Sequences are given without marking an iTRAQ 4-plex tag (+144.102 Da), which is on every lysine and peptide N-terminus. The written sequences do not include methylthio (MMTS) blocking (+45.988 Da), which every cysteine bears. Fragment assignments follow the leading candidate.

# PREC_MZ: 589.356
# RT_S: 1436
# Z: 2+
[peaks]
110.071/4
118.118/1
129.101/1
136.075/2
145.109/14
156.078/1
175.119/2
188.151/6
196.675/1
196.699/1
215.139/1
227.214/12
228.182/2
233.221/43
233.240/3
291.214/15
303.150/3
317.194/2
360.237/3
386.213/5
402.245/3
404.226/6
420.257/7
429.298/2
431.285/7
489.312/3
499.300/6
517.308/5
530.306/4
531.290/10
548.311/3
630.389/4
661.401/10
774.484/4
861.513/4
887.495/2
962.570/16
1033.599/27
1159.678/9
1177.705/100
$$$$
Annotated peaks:
291.214: y1 +K
420.257: y2 +E
548.311: y3 +Q
661.401: y4 +L
774.484: y5 +L
861.513: y6 +S
962.570: y7 +T
317.194: b2 +AT
404.226: b3 +S
517.308: b4 +L
630.389: b5 +L
887.495: b7 +QE
402.245: y2-H2O
530.306: y3-H2O
531.290: y3-NH3
386.213: b3-H2O
499.300: b4-H2O
188.151: a1
489.312: a4
1177.705: parent
145.109: cleaved tag
Sequences that fit: {"ATSLLQEK": "firm, 99%"}
Bond coverage: 7 of 7; Observed mass: 1176.697 Da; Termini: one end was not made by the enzyme

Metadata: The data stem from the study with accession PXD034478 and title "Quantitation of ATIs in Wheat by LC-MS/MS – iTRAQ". The study's record names Triticum aestivum and Triticum turgidum subsp. durum. The sample: material: wholemeal flour (grain); extract: total extractable protein (50% 1-propanol, Tris-HCl, DTT), tryptic peptides; itraq mix: control cultivar (114, 116) and ATI-silenced line (115, 117). Enzyme: trypsin. Which instrument? Q Exactive HF.